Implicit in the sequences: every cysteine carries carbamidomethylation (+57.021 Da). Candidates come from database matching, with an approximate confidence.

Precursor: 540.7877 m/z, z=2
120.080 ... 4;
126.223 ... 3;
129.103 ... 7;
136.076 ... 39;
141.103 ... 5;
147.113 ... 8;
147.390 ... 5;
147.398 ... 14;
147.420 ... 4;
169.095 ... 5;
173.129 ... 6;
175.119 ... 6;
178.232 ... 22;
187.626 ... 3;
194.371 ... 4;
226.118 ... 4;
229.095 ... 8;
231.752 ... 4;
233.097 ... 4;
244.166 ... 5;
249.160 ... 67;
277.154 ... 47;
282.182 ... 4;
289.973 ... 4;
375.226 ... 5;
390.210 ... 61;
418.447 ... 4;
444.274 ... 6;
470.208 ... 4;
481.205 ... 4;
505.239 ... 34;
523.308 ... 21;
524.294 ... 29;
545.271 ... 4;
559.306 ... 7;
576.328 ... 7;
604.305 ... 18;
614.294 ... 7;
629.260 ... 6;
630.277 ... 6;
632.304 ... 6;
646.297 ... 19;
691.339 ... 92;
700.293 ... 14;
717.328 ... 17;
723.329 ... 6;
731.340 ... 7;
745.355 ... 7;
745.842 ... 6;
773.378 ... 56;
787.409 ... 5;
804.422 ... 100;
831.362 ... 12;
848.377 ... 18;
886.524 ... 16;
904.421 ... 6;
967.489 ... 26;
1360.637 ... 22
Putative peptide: IYISVN(+0.98)SGAR
Probability: 99%
Modifications: deamidation on N6 | Calculated mass: 1079.5611 Da | Bonds covered: 7 of 9 | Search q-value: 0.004 | Protein match: Acetyl-CoA carboxylase isoform X1 (LOC113498903, A0A7E5W2N9) | Location: 1756-1765 | Organism: Trichoplusia ni | Observed mass: 1079.561 Da | Residues the ladder does not order: S7-A9
Peak identities:
136.08 imm(Y)
175.12 y_1
249.16 a_2
277.15 b_2
390.21 y_4
505.24 y_5
604.31 y_6
691.34 y_7
804.42 y_8
967.49 y_9

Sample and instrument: The study's record names Spodoptera frugiperda and Trichoplusia ni. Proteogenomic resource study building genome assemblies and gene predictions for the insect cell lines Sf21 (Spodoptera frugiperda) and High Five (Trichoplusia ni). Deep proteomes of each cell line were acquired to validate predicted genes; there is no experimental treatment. Experimental condition: strain: High Five; material: cells; extract: tryptic peptides, high pH reversed-phase prefractionated; method: MaxQuant Andromeda peak list, HCD FTMS. The peptides come from proteins digested with trypsin. Charge deconvolution was applied to those fragments whose charge was readable.